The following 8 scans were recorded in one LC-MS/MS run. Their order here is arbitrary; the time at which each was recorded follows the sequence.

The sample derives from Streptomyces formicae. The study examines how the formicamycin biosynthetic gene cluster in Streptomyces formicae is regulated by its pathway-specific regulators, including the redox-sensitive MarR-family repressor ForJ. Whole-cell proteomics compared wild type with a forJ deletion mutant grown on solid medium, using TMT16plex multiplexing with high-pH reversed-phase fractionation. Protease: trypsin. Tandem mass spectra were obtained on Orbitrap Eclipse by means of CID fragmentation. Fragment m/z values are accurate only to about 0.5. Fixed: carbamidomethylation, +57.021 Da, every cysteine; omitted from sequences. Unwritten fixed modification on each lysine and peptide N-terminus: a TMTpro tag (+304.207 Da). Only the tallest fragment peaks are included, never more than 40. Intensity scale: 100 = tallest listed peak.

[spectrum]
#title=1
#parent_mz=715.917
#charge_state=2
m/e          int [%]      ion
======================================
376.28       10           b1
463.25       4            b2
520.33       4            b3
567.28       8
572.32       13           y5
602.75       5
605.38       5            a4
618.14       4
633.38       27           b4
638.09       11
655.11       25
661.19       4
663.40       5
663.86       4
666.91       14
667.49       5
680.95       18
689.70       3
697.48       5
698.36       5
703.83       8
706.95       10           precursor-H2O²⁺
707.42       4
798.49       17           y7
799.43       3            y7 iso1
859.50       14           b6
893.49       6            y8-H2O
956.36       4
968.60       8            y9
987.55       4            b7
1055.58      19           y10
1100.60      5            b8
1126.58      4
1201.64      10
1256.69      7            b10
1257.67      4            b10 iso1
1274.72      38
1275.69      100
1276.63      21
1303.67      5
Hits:
- ASGLPEQIGVR - 99%
Elution time: 61.8 minutes

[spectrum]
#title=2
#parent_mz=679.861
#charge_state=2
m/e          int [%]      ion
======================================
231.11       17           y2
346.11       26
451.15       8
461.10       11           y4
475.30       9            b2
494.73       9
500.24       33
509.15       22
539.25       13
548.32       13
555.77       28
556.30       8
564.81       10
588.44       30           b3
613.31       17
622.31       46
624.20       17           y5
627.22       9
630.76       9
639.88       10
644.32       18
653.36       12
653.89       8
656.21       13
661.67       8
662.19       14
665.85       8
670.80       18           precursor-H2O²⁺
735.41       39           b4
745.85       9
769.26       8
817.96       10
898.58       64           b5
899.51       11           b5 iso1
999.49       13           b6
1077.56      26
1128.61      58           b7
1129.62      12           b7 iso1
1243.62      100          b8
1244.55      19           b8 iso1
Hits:
- GILFYTEDP - 99%
Elution time: 90.7 minutes

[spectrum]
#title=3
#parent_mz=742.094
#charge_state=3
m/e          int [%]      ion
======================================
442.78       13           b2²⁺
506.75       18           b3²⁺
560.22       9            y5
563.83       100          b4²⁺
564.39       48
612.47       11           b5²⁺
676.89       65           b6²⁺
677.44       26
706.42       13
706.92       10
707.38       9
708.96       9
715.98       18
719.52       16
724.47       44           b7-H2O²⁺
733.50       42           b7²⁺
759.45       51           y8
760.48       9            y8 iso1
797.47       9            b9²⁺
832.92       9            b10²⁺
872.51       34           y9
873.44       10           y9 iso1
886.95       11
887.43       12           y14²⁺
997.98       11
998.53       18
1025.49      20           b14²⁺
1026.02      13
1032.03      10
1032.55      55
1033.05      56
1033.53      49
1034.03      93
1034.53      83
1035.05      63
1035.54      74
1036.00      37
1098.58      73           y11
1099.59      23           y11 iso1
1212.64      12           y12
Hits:
- FKQNPEIGAATGVQR - 99%
Elution time: 58.2 minutes

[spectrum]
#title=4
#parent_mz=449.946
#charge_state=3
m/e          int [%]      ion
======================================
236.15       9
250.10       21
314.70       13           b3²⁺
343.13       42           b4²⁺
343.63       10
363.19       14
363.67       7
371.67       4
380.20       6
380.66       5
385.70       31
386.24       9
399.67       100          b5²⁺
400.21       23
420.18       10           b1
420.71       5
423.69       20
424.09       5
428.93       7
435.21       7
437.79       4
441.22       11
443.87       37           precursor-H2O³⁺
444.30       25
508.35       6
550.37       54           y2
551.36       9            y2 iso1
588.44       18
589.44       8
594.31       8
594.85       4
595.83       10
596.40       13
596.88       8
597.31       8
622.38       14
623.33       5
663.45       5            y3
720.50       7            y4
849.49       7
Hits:
- DAHGIVK - 98%
Elution time: 45.5 minutes

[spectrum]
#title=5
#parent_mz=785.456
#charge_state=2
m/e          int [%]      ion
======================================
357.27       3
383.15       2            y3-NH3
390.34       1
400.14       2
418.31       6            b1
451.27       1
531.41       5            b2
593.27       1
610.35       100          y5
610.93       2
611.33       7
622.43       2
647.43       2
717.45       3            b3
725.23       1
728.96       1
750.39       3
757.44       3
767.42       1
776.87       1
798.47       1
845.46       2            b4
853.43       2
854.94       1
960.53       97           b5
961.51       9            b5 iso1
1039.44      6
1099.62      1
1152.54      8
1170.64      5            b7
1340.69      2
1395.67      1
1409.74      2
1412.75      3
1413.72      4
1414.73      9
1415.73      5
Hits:
- LLWQDPLPQR - 99%
Elution time: 85.6 minutes

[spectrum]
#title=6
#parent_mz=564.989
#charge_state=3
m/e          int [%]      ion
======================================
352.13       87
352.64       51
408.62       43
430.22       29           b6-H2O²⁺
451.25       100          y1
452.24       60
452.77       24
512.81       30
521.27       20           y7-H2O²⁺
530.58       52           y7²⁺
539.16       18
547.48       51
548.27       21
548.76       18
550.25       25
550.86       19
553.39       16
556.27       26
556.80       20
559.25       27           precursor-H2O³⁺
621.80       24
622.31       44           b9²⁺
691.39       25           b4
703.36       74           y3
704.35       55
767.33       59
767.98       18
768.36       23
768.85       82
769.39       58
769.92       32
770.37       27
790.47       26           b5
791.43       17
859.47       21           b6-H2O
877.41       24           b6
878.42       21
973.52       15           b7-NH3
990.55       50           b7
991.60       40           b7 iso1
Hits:
- NSQGVSIHDK - 99%
Elution time: 44.0 minutes

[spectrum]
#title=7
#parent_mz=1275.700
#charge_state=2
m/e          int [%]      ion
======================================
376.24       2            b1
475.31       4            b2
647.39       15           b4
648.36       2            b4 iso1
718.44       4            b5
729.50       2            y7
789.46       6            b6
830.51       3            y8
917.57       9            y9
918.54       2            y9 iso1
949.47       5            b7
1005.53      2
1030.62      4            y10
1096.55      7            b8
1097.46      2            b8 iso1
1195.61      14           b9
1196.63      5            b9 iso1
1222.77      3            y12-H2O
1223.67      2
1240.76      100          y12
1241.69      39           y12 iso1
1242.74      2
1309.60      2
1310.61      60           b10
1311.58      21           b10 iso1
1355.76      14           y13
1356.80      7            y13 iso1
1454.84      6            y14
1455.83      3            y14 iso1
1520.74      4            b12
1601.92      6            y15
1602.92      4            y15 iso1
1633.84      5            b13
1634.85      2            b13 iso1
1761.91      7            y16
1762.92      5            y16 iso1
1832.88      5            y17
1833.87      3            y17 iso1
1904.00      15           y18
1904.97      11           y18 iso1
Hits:
- AVGDAACFVDPLLSTGVTLALR - 99%
Elution time: 107.8 minutes

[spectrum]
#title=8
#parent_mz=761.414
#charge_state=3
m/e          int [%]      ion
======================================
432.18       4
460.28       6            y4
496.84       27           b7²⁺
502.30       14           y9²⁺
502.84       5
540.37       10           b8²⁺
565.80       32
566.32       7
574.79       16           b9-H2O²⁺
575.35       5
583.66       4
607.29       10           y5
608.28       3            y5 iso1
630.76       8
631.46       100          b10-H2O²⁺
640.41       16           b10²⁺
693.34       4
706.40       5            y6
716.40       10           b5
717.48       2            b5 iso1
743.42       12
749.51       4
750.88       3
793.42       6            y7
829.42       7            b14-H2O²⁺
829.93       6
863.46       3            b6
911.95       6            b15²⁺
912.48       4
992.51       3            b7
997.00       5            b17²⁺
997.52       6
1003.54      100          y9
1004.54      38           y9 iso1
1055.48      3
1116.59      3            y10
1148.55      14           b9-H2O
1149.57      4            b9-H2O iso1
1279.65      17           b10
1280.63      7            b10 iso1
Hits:
- SGGPIFESSIPLSVFGIDR - 99%
Elution time: 101.9 minutes